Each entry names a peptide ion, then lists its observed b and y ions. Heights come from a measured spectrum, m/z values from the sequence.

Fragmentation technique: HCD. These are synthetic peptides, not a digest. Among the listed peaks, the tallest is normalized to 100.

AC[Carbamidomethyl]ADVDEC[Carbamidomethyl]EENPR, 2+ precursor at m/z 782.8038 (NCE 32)
BEGIN PEAKS
175.119(5) "y1"
232.075(84) "b2"
272.172(39) "y2"
303.112(17) "b3"
386.215(23) "y3"
418.139(35) "b4"
515.257(16) "y4"
517.208(6) "b5"
632.234(2) "b6"
644.300(15) "y5"
761.277(1) "b7"
804.331(36) "y6"
933.373(40) "y7"
1048.400(100) "y8"
1147.468(37) "y9"
1262.495(42) "y10"
1333.532(52) "y11"
END PEAKS

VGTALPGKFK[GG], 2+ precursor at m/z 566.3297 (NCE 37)
BEGIN PEAKS
157.097(5) "b2"
258.145(12) "b3"
261.156(14) "y1"
329.182(6) "b4"
345.700(6) "y5++"
402.242(4) "y6++"
408.224(34) "y2"
536.319(14) "y3"
593.341(13) "y4"
690.393(100) "y5"
803.477(9) "y6"
1032.584(2) "y9"
END PEAKS

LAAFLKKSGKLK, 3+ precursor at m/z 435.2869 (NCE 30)
BEGIN PEAKS
147.113(9) "y1"
185.128(23) "b2"
256.166(3) "b3"
260.197(6) "y2"
330.724(1) "y6++"
394.771(4) "y7++"
403.234(4) "b4"
445.313(3) "y4"
451.313(12) "y8++"
522.832(5) "b10++"
524.847(22) "y9++"
532.345(13) "y5"
560.366(80) "y10++"
595.885(100) "y11++"
660.440(16) "y6"
788.535(12) "y7"
901.619(5) "y8"
1044.656(1) "b10"
END PEAKS

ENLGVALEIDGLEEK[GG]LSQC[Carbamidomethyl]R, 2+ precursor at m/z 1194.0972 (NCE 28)
BEGIN PEAKS
175.119(10) "y1"
244.093(13) "b2"
335.150(18) "y2"
357.177(8) "b3"
414.198(17) "b4"
463.208(16) "y3"
513.267(32) "b5"
550.240(53) "y4"
584.304(28) "b6"
663.324(35) "y5"
697.388(21) "b7"
781.386(6) "y12++"
826.430(31) "b8"
845.907(6) "y13++"
902.449(16) "y14++"
905.462(28) "y6"
937.967(31) "y15++"
939.515(15) "b9"
987.502(14) "y16++"
1016.012(26) "y17++"
1034.505(37) "y7"
1054.542(21) "b10"
1072.554(27) "y18++"
1129.576(10) "y19++"
1163.547(59) "y8"
1224.647(9) "b12"
1276.631(14) "y9"
1333.653(93) "y10"
1353.690(6) "b13"
1448.680(100) "y11"
1561.764(68) "y12"
1690.807(60) "y13"
1803.891(33) "y14"
1874.928(33) "y15"
END PEAKS

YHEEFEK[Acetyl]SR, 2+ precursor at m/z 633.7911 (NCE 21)
BEGIN PEAKS
175.119(2) "y1"
262.151(3) "y2"
301.130(79) "b2"
430.172(19) "b3"
432.257(8) "y3"
552.259(52) "y8++"
559.215(11) "b4"
561.299(7) "y4"
706.283(5) "b5"
708.367(14) "y5"
835.326(5) "b6"
837.410(27) "y6"
966.453(100) "y7"
1005.431(3) "b7"
1092.463(2) "b8"
END PEAKS

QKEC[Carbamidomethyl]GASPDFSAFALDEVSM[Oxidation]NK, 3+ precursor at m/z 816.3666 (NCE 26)
BEGIN PEAKS
147.113(6) "y1"
261.156(14) "y2"
386.203(3) "b3"
408.191(21) "y3"
476.226(4) "y8++"
487.206(6) "b9++"
495.223(58) "y4"
511.745(3) "y9++"
546.234(10) "b4"
560.740(8) "b10++"
585.279(7) "y10++"
594.292(31) "y5"
604.256(9) "b11++"
639.775(26) "b12++"
674.293(9) "b6"
713.309(17) "b13++"
723.334(32) "y6"
748.827(20) "b14++"
761.325(17) "b7"
805.369(7) "b15++"
838.361(100) "y7"
843.888(4) "y15++"
862.883(6) "b16++"
927.404(7) "b17++"
951.445(93) "y8"
973.404(10) "b9"
1022.482(73) "y9"
1120.473(8) "b10"
1169.551(43) "y10"
1207.505(6) "b11"
1240.588(11) "y11"
1278.542(14) "b12"
1327.620(10) "y12"
1425.610(4) "b13"
1496.647(4) "b14"
END PEAKS

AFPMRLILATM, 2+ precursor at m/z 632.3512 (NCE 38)
BEGIN PEAKS
150.058(93) "y1"
219.113(20) "b2"
251.106(98) "y2"
316.166(2) "b3"
322.143(3) "y3"
603.307(18) "b5"
716.391(17) "b6"
817.496(6) "y7"
829.475(31) "b7"
942.559(38) "b8"
948.537(7) "y8"
1013.596(33) "b9"
1045.590(100) "y9"
1114.644(4) "b10"
END PEAKS

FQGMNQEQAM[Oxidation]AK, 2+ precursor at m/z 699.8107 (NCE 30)
BEGIN PEAKS
147.113(7) "y1"
218.150(12) "y2"
276.134(53) "b2"
333.156(39) "b3"
365.185(12) "y3"
436.222(23) "y4"
464.196(3) "b4"
562.247(3) "y10++"
564.281(16) "y5"
578.239(3) "b5"
626.276(8) "y11++"
693.324(29) "y6"
706.298(3) "b6"
821.382(13) "y7"
835.340(2) "b7"
935.425(38) "y8"
1066.466(12) "y9"
1123.487(100) "y10"
END PEAKS

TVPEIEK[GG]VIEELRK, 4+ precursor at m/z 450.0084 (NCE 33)
BEGIN PEAKS
147.113(3) "y1"
201.123(35) "b2"
208.653(1) "y3++"
273.174(1) "y4++"
303.214(5) "y2"
337.695(4) "y5++"
394.237(18) "y6++"
416.298(21) "y3"
443.771(5) "y7++"
456.245(2) "b7++"
532.970(40) "y12+++"
545.341(32) "y4"
564.840(8) "y8++"
629.362(11) "y9++"
674.383(100) "y5"
685.904(21) "y10++"
750.425(15) "y11++"
787.467(63) "y6"
886.536(17) "y7"
1128.674(3) "y8"
1257.716(1) "y9"
END PEAKS

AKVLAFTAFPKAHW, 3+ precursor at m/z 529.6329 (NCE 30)
BEGIN PEAKS
200.139(66) "b2"
205.097(17) "y1"
299.208(33) "b3"
319.674(25) "y5++"
342.156(19) "y2"
366.226(3) "b7++"
393.208(12) "y6++"
412.292(9) "b4"
413.193(11) "y3"
428.727(5) "y7++"
479.251(14) "y8++"
483.329(8) "b5"
541.288(8) "y4"
552.785(32) "y9++"
588.303(44) "y10++"
630.397(8) "b6"
638.341(100) "y5"
644.846(45) "y11++"
691.901(8) "b13++"
694.380(49) "y12++"
731.445(9) "b7"
758.427(3) "y13++"
785.409(33) "y6"
802.482(18) "b8"
856.446(25) "y7"
949.551(2) "b9"
957.494(29) "y8"
1046.603(2) "b10"
1104.562(11) "y9"
1175.600(14) "y10"
END PEAKS